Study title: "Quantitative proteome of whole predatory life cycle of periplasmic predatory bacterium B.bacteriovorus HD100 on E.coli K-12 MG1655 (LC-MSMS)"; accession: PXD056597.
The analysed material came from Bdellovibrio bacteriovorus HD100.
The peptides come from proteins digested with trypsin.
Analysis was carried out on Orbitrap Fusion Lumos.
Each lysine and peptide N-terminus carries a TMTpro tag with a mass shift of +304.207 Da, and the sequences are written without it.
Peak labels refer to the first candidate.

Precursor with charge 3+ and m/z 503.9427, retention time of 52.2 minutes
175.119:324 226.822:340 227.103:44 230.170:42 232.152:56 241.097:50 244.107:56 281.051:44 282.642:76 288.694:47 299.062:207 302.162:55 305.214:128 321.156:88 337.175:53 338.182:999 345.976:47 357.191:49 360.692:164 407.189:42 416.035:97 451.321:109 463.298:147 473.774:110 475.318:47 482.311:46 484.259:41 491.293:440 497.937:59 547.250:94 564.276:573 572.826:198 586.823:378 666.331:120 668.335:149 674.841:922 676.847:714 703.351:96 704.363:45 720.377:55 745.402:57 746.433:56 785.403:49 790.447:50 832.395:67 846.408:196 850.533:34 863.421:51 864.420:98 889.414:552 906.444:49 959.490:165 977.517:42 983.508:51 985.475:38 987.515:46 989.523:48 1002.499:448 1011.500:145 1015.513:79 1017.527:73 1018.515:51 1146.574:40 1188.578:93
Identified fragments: {"175.12": "y1 +R", "338.18": "y2 +Y", "564.28": "y4 +PE", "282.64": "y4++", "720.38": "y5 +R", "360.69": "y5++", "906.44": "y7 +GE", "491.29": "b1 +W", "790.45": "b4 +IGE", "473.77": "b5++ +R", "586.82": "b7++ +PE", "321.16": "y2-NH3", "547.25": "y4-NH3", "703.35": "y5-NH3", "832.40": "y6-NH3", "889.41": "y7-NH3", "1002.50": "y8-NH3", "463.30": "a1", "497.94": "precursor-H2O+++", "227.10": "int. PE", "305.21": "cleaved tag"}
Top hit: WIGERPEYR
ID confidence: 99%
Runners-up: n/a
Calculated monoisotopic mass: 1508.8061 Da | Precursor error: +0.1 ppm | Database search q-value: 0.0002 | Protein: Organic solvent tolerance protein (ostA, Q6MLA3) | Position in protein: 610-618 | Measured neutral mass: 1508.806 Da | Residues the ladder does not order: G3-E4, P6-E7